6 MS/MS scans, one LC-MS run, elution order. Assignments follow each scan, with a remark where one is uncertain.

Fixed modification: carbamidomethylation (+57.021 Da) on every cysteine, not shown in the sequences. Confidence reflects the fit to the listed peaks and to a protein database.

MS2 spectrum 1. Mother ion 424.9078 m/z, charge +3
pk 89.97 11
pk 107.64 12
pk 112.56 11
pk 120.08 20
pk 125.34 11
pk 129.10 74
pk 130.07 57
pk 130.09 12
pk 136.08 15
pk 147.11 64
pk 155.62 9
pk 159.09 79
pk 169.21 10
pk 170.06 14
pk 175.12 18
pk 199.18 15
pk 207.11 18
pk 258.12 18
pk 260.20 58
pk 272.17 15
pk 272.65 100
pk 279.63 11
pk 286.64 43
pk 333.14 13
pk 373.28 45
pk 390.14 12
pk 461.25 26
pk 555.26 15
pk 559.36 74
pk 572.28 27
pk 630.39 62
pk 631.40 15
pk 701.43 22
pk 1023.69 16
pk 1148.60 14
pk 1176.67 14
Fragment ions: 147.11 -> y1; 260.20 -> y2; 373.28 -> y3; 559.36 -> y4; 630.39 -> y5; 701.43 -> y6; 572.28 -> b4; 286.64 -> b4++; 129.10 -> y1-H2O; 130.09 -> y1-NH3; 555.26 -> b4-NH3; 258.12 -> AW internal; 159.09 -> imm. W
Proposed peptides:
1. KEWQAAWLLK [0.99]
Modifications: none
Calculated mass: 1271.7026 Da
Order not shown by the fragments: K1-Q4

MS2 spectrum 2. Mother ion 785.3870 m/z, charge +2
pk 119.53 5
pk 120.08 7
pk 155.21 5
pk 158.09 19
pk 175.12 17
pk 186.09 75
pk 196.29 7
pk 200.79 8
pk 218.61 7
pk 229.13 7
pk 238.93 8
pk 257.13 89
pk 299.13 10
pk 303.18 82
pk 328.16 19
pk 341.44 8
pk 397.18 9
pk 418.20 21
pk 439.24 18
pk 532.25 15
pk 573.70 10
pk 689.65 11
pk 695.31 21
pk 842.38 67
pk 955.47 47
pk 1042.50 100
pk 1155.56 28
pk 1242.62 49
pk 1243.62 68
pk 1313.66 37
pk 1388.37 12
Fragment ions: 175.12 -> y1; 303.18 -> y3; 418.20 -> y4; 532.25 -> y5; 695.31 -> y6; 842.38 -> y7; 955.47 -> y8; 1042.50 -> y9; 1242.62 -> y11; 1313.66 -> y12; 186.09 -> b2; 257.13 -> b3; 328.16 -> b4; 397.18 -> b5-H2O; 158.09 -> a2; 229.13 -> a3; 120.08 -> imm. F; 1243.62 -> y11 13C
Proposed peptides:
1. NAAASLSLFYNN(deam)GAR [0.99]
Modifications: deamidation on N12
Calculated mass: 1568.7583 Da
Order not shown by the fragments: N1-A2, S5-L6, G13-A14

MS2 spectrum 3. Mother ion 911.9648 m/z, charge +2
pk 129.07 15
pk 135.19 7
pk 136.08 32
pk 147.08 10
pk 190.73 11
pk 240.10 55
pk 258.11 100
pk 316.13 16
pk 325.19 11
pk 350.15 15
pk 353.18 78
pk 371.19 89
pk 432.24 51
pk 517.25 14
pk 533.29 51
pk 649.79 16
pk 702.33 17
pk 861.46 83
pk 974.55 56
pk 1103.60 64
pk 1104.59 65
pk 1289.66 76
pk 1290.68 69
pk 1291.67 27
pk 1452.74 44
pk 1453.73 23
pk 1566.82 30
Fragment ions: 432.24 -> y4; 533.29 -> y5; 861.46 -> y8; 974.55 -> y9; 1103.60 -> y10; 1289.66 -> y11; 1452.74 -> y12; 258.11 -> b2; 371.19 -> b3; 240.10 -> b2-H2O; 353.18 -> b3-H2O; 702.33 -> b5-H2O; 316.13 -> WE internal; 350.15 -> YW internal; 136.08 -> imm. Y
Proposed peptides:
1. EQLYWELSQLTN(deam)GIK [0.99]
Modifications: deamidation on N12
Calculated mass: 1821.9149 Da
Order not shown by the fragments: E1-Q2, S8-L10, N12-K15

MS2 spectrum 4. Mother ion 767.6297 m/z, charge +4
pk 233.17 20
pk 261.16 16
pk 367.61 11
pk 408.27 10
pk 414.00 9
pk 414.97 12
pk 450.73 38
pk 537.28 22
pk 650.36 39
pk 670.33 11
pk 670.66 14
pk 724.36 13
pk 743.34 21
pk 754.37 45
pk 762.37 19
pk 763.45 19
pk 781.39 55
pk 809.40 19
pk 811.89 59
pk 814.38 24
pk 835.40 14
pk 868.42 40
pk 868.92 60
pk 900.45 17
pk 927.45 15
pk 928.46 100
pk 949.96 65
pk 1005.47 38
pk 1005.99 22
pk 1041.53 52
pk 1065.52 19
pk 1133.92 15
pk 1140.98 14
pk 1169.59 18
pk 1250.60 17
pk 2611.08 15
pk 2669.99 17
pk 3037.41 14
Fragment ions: 743.34 -> y6; 814.38 -> y7; 927.45 -> y8; 1250.60 -> y10; 754.37 -> y13++; 811.89 -> y14++; 868.42 -> y15++; 949.96 -> y16++; 724.36 -> b7; 781.39 -> b8; 928.46 -> b9; 1041.53 -> b10; 1169.59 -> b11; 1005.47 -> y17-NH3++; 900.45 -> b17-H2O++; 233.17 -> FI-CO internal; 261.16 -> FI internal; 868.92 -> y15++ 13C
Proposed peptides:
1. SVSLHEAGFIQYLDSGIWHLAFYNDGK [0.90]
Modifications: none
Calculated mass: 3066.4876 Da
Order not shown by the fragments: S1-A7, S15-I17, W18-H19, F22-K27

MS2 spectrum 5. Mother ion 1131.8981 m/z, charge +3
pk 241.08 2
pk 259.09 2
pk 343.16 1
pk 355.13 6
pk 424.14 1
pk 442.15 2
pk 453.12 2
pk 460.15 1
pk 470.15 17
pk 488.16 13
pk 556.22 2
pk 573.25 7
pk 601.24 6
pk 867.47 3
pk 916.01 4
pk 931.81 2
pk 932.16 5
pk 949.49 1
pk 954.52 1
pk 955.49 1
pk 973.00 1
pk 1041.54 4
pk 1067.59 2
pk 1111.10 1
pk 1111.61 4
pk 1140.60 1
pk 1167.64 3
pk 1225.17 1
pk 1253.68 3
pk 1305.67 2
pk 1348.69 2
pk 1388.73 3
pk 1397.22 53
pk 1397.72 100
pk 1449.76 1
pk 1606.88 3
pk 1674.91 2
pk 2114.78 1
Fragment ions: 867.47 -> y7; 954.52 -> y8; 1041.54 -> y9; 1140.60 -> y10; 1253.68 -> y11; 1674.91 -> y15; 916.01 -> y16++; 1067.59 -> y19++; 1111.10 -> y20++; 1167.64 -> y21++; 1225.17 -> y22++; 1348.69 -> y24++; 1397.22 -> y25++; 259.09 -> b2; 488.16 -> b4; 601.24 -> b5; 1388.73 -> y25-NH3++; 241.08 -> b2-H2O; 355.13 -> b3-H2O; 470.15 -> b4-H2O; 573.25 -> a5; 343.16 -> NDI internal; 460.15 -> PSCD internal; 1397.72 -> y25++ 13C
Proposed peptides:
1. EENDIPSCDLSGFVRPNPIIVSSPLSTFFR [0.99]
Modifications: only the fixed ones
Calculated mass: 3392.6711 Da
Order not shown by the fragments: N3-D4, S7-C8, G12-V14, P16-I19, P24-R30

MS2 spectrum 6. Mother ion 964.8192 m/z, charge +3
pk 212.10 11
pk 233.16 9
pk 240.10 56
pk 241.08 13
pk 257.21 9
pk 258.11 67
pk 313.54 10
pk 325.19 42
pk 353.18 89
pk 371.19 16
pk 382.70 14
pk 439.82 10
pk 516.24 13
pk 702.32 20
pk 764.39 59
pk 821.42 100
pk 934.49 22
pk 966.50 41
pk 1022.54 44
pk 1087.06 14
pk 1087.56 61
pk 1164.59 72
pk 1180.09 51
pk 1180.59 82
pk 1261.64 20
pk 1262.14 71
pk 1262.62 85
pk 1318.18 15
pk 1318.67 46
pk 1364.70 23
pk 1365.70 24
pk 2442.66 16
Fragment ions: 764.39 -> y6; 382.70 -> y6++; 821.42 -> y7; 934.49 -> y8; 1164.59 -> y10; 1364.70 -> y12; 1022.54 -> y18++; 1087.06 -> y19++; 1180.09 -> y20++; 1261.64 -> y21++; 1318.18 -> y22++; 258.11 -> b2; 371.19 -> b3; 240.10 -> b2-H2O; 241.08 -> b2-NH3; 353.18 -> b3-H2O; 516.24 -> b4-H2O; 702.32 -> b5-H2O; 1180.59 -> y20++ 13C; 1365.70 -> y12 13C
Proposed peptides:
1. EQLYWELSQLTHSITELGPYTLDR [0.70]
2. Q(deam)QLYWELSQLTHSITELGPYTLDR [0.20]

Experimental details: Material from Homo sapiens was analysed. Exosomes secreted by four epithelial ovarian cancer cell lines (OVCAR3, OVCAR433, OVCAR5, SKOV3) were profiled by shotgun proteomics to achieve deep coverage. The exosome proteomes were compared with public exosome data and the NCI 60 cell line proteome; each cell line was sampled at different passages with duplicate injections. The proteins had been digested by trypsin. Tandem mass spectra were obtained by HCD.